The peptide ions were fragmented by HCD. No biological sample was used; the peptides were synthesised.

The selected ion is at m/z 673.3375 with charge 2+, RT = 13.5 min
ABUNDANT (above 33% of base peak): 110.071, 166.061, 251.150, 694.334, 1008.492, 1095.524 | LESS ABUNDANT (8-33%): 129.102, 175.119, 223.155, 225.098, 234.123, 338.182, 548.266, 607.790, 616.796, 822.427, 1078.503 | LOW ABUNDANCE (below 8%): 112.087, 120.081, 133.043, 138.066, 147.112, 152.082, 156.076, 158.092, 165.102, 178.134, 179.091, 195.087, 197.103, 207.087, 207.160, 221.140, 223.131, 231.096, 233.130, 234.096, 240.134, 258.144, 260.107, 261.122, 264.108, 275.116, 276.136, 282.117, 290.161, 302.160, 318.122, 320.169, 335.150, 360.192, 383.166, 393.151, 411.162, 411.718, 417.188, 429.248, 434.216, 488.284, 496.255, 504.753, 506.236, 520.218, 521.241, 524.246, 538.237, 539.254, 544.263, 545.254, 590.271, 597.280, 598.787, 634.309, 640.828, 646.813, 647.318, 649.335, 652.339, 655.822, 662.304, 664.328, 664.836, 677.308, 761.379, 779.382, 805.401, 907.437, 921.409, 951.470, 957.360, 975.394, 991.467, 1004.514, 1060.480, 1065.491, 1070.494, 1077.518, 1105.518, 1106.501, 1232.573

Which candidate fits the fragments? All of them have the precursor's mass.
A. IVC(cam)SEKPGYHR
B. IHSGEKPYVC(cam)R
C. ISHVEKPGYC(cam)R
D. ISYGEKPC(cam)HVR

It's B: IHSGEKPYVC(cam)R.

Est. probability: 0.99
Assignments: 110.071 H immonium | 112.087 R-NH3 immonium | 133.043 C(cam) immonium | 158.092 y1-NH3 | 175.119 y1 | 197.103 internal HS-CO | 207.087 internal HS-H2O | 223.155 a2 | 225.098 internal HS | 233.130 internal PY-CO | 240.134 internal EK-H2O | 251.150 b2 | 258.144 internal EK | 260.107 internal VC(cam) | 261.122 internal PY | 264.108 internal HSG-H2O | 282.117 internal HSG | 318.122 y2-NH3 | 320.169 b3-H2O | 335.150 y2 | 338.182 b3 | 360.192 internal PYV | 411.162 internal HSGE | 411.718 y6++ | 417.188 y3-NH3 | 434.216 y3 | 488.284 internal KPYV | 496.255 a5 | 504.753 y8++ | 506.236 b5-H2O | 524.246 b5 | 548.266 y9++ | 597.280 y4 | 607.790 y10-H2O++ | 616.796 y10++ | 652.339 b6 | 664.328 precursor-H2O++ | 664.836 precursor-H2O++ 13C | 677.308 y5-NH3 | 694.334 y5 | 805.401 y6-NH3 | 822.427 y6 | 951.470 y7 | 991.467 y8-NH3 | 1008.492 y8 | 1077.518 y9-H2O | 1078.503 y9-NH3 | 1095.524 y9 | 1232.573 y10